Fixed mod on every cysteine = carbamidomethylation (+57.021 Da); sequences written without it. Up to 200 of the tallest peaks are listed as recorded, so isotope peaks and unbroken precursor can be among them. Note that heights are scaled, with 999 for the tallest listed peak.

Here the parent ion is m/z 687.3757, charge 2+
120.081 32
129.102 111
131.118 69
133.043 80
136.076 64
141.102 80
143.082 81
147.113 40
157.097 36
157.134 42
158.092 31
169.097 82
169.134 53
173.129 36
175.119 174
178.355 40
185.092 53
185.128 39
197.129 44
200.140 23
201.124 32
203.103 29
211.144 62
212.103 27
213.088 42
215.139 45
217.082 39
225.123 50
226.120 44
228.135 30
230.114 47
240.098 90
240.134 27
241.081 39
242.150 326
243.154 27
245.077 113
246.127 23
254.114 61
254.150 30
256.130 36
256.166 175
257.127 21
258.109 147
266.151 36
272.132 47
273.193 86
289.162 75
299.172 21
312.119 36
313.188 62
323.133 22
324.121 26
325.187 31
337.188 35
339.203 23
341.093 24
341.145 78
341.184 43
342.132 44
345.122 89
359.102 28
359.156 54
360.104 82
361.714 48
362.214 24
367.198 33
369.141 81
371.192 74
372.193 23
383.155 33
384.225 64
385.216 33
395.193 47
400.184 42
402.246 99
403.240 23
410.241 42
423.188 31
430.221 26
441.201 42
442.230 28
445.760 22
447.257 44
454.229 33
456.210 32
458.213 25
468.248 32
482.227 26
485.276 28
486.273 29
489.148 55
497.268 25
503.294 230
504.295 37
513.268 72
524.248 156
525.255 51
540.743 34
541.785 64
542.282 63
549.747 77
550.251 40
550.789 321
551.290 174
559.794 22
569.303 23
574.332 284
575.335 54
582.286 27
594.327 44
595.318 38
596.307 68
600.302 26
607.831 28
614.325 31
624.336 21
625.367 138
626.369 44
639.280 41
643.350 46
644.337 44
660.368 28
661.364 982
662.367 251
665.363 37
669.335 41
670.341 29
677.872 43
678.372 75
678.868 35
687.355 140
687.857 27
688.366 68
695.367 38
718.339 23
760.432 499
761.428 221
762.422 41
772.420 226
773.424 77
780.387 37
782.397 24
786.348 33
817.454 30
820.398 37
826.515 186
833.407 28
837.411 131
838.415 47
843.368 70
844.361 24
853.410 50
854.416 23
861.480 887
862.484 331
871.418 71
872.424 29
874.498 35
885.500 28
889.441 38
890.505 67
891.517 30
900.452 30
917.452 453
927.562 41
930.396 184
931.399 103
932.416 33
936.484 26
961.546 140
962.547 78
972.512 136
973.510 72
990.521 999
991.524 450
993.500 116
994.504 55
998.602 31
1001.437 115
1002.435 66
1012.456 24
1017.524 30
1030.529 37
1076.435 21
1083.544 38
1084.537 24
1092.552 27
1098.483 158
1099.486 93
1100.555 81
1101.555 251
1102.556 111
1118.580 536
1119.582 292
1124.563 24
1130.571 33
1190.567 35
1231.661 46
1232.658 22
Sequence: AAIQETVSATLNR
Reliability: 99%
Next best: none found
Formula: C57H100N18O21
Error: +4.2 ppm
Matched intensity: 55%
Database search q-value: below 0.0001
Neutral mass: 1372.737 Da
Order not shown by the fragments: none
Peak labels: 990.521 -> y9, 661.364 -> y6, 861.480 -> y8, 1118.580 -> y10, 760.432 -> y7, 991.524 -> y9 isotope, 862.484 -> y8 isotope, 242.150 -> int(IQ), 550.789 -> y10-H2O++, 1119.582 -> y10 isotope, 574.332 -> y5, 662.367 -> y6 isotope, 1101.555 -> y10-NH3, 503.294 -> y4, 761.428 -> y7 isotope, 256.166 -> b3, 175.119 -> y1, 551.290 -> y10-H2O++ isotope, 258.109 -> int(QE), 1102.556 -> y10-NH3 isotope, 402.246 -> y3, 240.098 -> int(QE-H2O), 143.082 -> b2, 341.145 -> int(QET-H2O), 678.372 -> parent-H2O++, 289.162 -> y2, 371.192 -> int(IQE), 513.268 -> b5, 596.307 -> b6-H2O, 384.225 -> b4, 313.188 -> int(AIQ), 575.335 -> y5 isotope, 359.156 -> int(QET), 230.114 -> int(QE-CO), 643.350 -> y6-H2O, 1231.661 -> y11, 215.139 -> int(TL), 644.337 -> y6-NH3, 197.129 -> int(TL-H2O), 157.134 -> int(AI-CO), 185.128 -> int(AI), 695.367 -> b7-H2O, 504.295 -> y4 isotope, 173.129 -> int(TV-CO), 678.868 -> parent-H2O++ isotope, 367.198 -> b4-NH3, 385.216 -> y3-NH3, 201.124 -> int(TV), 158.092 -> y1-NH3, 228.135 -> int(LN), 486.273 -> y4-NH3, 485.276 -> a5, 442.230 -> int(AIQE), 243.154 -> int(IQ) isotope, 200.140 -> int(LN-CO), 372.193 -> int(IQE) isotope, 1232.658 -> y11 isotope, 559.794 -> y10++
Further peaks fit a co-eluting peptide: KPTGLGAPPAAPASGFDGYER, charge 3, m/z 687.01; its peaks: 524.248 -> y4, 625.367 -> b7, 786.348 -> y6, 843.368 -> y7, 890.505 -> b10, 930.396 -> y8, 961.546 -> b11, 1001.437 -> y9, 1098.483 -> y10

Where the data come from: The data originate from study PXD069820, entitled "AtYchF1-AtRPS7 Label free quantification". The sample was prepared from Arabidopsis thaliana. The sample: material: whole seedlings; time: 11 days old. Protease: trypsin. Spectra were recorded on Orbitrap Fusion Lumos using HCD fragmentation.